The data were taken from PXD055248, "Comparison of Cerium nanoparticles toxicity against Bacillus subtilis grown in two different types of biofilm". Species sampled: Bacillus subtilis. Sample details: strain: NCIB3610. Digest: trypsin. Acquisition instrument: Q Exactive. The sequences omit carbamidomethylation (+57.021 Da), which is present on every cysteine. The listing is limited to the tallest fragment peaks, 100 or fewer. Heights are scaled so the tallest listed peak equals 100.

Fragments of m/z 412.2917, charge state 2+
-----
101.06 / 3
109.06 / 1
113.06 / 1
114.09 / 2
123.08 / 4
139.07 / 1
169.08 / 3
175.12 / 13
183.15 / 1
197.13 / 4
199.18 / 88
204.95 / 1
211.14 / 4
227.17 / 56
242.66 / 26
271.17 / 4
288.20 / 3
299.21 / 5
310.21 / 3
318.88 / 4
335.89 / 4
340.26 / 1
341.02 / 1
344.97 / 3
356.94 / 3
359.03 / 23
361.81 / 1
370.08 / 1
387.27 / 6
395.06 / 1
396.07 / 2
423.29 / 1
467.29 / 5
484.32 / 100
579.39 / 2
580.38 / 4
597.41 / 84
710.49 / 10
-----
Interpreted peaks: y1 at 175.12; y2 at 288.20; y3 at 387.27; y4 at 484.32; y4(2+) at 242.66; y5 at 597.41; y5(2+) at 299.21; y6 at 710.49; b2 at 227.17; b3 at 340.26; y2-NH3 at 271.17; y4-NH3 at 467.29; y5-NH3 at 580.38; a2 at 199.18; internal LP-CO at 183.15; internal PV at 197.13; internal LP at 211.14; internal LPV at 310.21; internal ILPV at 423.29
Interpretation: LILPVLR
Assignment confidence: 99%
PTMs: none
Monoisotopic mass: 822.5691 Da
Cleavages seen: 6 of 6
Source protein: Putative rRNA methyltransferase YqxC (yqxC, P19672)
Residues: 163-169
Neutral mass: 822.569 Da